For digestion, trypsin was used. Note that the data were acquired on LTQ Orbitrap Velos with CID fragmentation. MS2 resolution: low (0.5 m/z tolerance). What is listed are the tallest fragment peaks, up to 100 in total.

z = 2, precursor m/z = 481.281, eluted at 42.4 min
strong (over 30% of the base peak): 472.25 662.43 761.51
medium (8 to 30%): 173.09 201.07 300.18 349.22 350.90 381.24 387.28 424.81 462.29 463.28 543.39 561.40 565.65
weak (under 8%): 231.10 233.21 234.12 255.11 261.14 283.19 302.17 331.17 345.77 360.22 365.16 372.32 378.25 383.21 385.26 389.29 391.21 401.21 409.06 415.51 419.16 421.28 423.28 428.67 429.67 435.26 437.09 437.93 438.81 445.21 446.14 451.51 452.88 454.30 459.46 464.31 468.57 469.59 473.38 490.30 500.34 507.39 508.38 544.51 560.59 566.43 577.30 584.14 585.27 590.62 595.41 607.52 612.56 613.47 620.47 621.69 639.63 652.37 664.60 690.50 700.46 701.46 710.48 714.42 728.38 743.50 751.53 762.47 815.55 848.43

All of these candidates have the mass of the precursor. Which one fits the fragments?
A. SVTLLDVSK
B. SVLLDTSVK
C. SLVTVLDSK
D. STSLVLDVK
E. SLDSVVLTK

SLVTVLDSK (C).

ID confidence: very strong, 99%
Peak identities:
173.09: a2
201.07: b2
234.12: y2
300.18: b3
349.22: y3
381.24: y7++
383.21: b4-H2O
401.21: b4
462.29: y4
472.25: prec-H2O++
500.34: b5
543.39: y5-H2O
544.51: y5-H2O iso1
561.40: y5
595.41: b6-H2O
613.47: b6
662.43: y6
700.46: a7
728.38: b7
743.50: y7-H2O
761.51: y7
762.47: y7 iso1